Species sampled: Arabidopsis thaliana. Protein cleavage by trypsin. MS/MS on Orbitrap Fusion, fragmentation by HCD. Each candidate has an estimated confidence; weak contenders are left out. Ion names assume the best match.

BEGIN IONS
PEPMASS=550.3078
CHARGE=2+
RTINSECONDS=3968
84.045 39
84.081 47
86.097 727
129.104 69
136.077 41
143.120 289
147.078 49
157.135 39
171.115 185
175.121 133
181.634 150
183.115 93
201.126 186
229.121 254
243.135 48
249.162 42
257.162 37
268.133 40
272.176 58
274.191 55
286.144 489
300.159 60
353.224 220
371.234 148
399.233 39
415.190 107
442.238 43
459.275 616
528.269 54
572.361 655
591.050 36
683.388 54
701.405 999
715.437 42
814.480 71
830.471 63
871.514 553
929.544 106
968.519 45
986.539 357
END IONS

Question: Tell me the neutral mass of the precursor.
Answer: Mass (neutral) 1098.601 Da, computed as (m/z − 1.00728) × 2.

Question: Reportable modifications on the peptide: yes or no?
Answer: Negative.

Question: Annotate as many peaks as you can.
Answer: 175.121 -> y1 +R | 274.191 -> y2 +V | 459.275 -> y4 +GQ | 572.361 -> y5 +I | 701.405 -> y6 +E | 814.480 -> y7 +L | 871.514 -> y8 +G | 986.539 -> y9 +D | 229.121 -> b2 +LD | 286.144 -> b3 +G | 528.269 -> b5 +LE | 257.162 -> y2-NH3 | 683.388 -> y6-H2O | 399.233 -> y7-NH3++ | 968.519 -> y9-H2O | 268.133 -> b3-H2O | 201.126 -> a2 | 143.120 -> internal GL-CO | 171.115 -> internal GL | 243.135 -> internal LE | 300.159 -> internal GLE | 415.190 -> internal DGLE | 84.045 -> immonium E-H2O | 86.097 -> immonium L/I

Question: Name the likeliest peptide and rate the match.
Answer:
#1 LDGLEIGQVR - 99%

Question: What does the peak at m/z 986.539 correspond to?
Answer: m/z 986.539: y9, the last 9 residues (DGLEIGQVR), charge 1+.

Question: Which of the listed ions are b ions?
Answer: b2, b3 and b5.

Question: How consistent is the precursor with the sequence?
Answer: The m/z calculates to 550.3089, so the error is -2.1 ppm.